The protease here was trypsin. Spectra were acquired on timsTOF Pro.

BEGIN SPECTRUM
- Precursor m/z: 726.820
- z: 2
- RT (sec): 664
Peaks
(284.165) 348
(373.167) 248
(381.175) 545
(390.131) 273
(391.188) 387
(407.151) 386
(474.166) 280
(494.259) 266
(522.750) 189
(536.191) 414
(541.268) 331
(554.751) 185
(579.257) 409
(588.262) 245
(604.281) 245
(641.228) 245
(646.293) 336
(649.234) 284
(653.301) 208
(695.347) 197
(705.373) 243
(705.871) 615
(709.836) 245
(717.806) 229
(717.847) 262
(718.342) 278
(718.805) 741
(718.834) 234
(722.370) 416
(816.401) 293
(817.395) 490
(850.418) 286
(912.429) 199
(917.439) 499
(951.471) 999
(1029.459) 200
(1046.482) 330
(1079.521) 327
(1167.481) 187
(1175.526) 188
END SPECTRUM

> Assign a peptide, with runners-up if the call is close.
{"YNEETFQQEHK": 0.99}

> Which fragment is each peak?
y2	284.165
y4	541.268
y6	816.401
y7	917.439
y8	1046.482
y9	1175.526
y9²⁺	588.262
b3	407.151
b4	536.191
y8-NH3	1029.459
y9-H2O²⁺	579.257
b3-NH3	390.131
parent-H2O²⁺	717.806

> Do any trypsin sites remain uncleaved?
The peptide contains none.

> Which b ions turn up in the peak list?
b3 and b4.

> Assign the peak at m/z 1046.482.
Peak m/z 1046.482 -> y8: the last 8 residues (ETFQQEHK), charge 1+.